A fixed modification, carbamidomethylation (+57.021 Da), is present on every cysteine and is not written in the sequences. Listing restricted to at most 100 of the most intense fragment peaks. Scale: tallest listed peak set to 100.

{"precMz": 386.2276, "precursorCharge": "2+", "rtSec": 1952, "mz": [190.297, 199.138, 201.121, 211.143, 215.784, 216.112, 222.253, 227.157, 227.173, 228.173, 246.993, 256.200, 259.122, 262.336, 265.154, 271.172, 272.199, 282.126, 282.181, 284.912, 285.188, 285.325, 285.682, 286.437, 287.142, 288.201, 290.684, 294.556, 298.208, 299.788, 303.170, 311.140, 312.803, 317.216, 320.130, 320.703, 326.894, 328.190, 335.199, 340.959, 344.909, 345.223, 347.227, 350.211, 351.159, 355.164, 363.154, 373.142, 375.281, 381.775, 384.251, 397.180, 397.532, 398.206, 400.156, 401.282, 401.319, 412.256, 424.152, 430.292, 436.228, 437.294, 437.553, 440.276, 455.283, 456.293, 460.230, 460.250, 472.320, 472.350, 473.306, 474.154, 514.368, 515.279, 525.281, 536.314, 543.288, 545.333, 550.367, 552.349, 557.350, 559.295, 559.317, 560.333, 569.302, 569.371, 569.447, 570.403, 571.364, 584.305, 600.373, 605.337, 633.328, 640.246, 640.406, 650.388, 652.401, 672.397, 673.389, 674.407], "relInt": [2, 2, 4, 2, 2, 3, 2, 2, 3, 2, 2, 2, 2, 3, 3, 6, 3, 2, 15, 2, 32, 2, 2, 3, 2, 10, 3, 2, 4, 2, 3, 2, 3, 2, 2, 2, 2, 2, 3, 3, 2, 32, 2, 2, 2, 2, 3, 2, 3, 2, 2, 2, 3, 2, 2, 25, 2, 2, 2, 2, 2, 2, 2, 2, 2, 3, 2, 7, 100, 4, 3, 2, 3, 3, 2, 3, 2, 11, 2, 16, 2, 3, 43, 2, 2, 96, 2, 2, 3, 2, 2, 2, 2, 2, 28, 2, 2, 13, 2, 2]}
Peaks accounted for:
y2 +LR	288.201
y3 +I	401.282
y4 +A	472.320
y5 +P	569.371
y5++	285.188
y6 +A	640.406
y6++	320.703
y2-NH3	271.172
y3-NH3	384.251
y5-NH3	552.349
b3-H2O	282.126
int IL	227.173
int AIL	298.208
First choice: MAPAILR
Probability correct: 50%
Next best: MAAPILR (25%); another sequence or form (25%)
The peaks leave doubt about the order of one residue pair.
Measured neutral mass: 770.441 Da

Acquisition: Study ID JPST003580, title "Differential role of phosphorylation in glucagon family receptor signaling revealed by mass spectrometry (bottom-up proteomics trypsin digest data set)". This one is from Homo sapiens. Proteins were cut into peptides with trypsin.